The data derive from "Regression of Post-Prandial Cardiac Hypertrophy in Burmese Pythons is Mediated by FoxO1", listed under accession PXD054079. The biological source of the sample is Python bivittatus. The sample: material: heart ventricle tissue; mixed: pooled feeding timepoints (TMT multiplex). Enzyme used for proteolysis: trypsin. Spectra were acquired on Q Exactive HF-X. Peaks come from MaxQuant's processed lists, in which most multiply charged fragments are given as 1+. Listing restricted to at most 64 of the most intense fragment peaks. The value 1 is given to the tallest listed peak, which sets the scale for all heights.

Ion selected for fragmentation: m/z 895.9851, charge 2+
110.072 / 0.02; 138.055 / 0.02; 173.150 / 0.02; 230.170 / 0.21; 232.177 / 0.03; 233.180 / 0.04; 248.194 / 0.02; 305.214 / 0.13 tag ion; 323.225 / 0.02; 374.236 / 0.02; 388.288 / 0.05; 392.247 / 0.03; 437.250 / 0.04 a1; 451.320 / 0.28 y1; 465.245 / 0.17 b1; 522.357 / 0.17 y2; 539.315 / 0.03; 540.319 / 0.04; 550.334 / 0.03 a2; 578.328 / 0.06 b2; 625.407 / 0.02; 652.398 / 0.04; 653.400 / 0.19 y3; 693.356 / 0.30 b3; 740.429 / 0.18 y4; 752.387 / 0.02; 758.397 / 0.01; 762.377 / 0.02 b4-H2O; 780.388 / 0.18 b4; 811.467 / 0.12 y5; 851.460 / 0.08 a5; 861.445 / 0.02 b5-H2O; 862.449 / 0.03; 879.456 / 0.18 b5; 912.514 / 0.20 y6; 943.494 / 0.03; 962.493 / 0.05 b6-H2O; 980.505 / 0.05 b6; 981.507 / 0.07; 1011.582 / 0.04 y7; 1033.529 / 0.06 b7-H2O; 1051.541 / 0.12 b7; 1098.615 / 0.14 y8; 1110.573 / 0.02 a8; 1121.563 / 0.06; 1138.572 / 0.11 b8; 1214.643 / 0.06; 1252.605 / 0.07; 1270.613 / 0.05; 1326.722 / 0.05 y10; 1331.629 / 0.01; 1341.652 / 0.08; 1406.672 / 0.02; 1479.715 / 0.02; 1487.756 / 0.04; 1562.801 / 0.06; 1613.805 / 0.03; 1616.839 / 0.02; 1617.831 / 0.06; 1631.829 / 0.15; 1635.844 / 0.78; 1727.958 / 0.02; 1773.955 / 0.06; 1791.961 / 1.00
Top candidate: [TMTpro]-C[Carbamidomethyl]LDSVTASMAK[TMTpro], 0.99
PTMs: a TMTpro tag on the N-terminus, carbamidomethylation on C1 and a TMTpro tag on K11; Formula: C63[13C]14H133N15[15N]4O24S2; Theoretical neutral mass: 1789.9563 Da; Mass error: -0.4 ppm; Intensity explained: 47%; Bond coverage: 10 of 10; Source protein: Long-chain specific acyl-CoA dehydrogenase, mitochondrial (ACADL, A0A9F2KTS0); Precursor neutral mass: 1789.956 Da